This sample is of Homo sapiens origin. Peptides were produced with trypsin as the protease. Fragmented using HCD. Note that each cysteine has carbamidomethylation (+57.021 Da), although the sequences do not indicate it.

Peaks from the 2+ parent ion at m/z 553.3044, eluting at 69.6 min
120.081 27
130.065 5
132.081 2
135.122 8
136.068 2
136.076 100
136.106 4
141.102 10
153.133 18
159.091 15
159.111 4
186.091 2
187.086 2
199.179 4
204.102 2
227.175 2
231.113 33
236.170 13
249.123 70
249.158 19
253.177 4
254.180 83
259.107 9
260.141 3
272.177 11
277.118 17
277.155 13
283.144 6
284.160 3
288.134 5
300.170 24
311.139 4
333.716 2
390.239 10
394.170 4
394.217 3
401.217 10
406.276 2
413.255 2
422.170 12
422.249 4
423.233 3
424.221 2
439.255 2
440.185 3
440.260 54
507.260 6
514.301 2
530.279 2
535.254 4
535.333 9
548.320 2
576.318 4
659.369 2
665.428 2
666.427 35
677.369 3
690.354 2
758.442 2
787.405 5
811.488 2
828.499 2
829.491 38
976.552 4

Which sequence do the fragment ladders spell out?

The precursor at m/z 553.3044 with charge 2+ has a neutral mass of 1104.594 Da.

y ladder as read from the C-terminus, with water plus a proton (19.018) as the base:
y1 153.133: +134.115 = K(+6.02)
y2 254.180: +101.047 = T
y3 440.260: +186.080 = W
y5 666.427: +226.167 = possibly L/I + L/I
y6 829.491: +163.064 = Y
y7 976.552: +147.061 = F
Remainder from the last y ion to MH+: 129.05 = E

b series, N-terminal end first, starting from the mass of a proton (1.007):
b2 277.118: +276.111 = a gap consistent with E + F
b3 440.185: +163.067 = Y

Result: EFY<gap 226.167>WTK[Label:13C(6)], incomplete where a mass is shown.

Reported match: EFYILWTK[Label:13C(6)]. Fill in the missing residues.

226.167 = IL (calculated 226.168)
Whole peptide: calculated 1104.595 Da, measured 1104.594.

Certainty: 99%
Labelled peaks:
| m/z | ion |
|---|---|
| 153.133 | y1 |
| 254.180 | y2 |
| 440.260 | y3 |
| 666.427 | y5 |
| 333.716 | y5(2+) |
| 829.491 | y6 |
| 976.552 | y7 |
| 277.118 | b2 |
| 440.185 | b3 |
| 135.122 | y1-H2O |
| 136.106 | y1-NH3 |
| 236.170 | y2-H2O |
| 422.249 | y3-H2O |
| 423.233 | y3-NH3 |
| 535.333 | y4-H2O |
| 259.107 | b2-H2O |
| 422.170 | b3-H2O |
| 535.254 | b4-H2O |
| 249.123 | a2 |
| 199.179 | internal IL-CO |
| 227.175 | internal IL |
| 249.158 | internal YI-CO |
| 260.141 | internal WT-CO |
| 272.177 | internal LW-CO |
| 277.155 | internal YI |
| 283.144 | internal FY-CO |
| 288.134 | internal WT |
| 300.170 | internal LW |
| 311.139 | internal FY |
| 390.239 | internal YIL |
| 401.217 | internal LWT |
| 413.255 | internal ILW |
| 424.221 | internal FYI |
| 514.301 | internal ILWT |
| 576.318 | internal YILW |
| 120.081 | Imm-F |
| 136.076 | Imm-Y |
| 159.091 | Imm-W |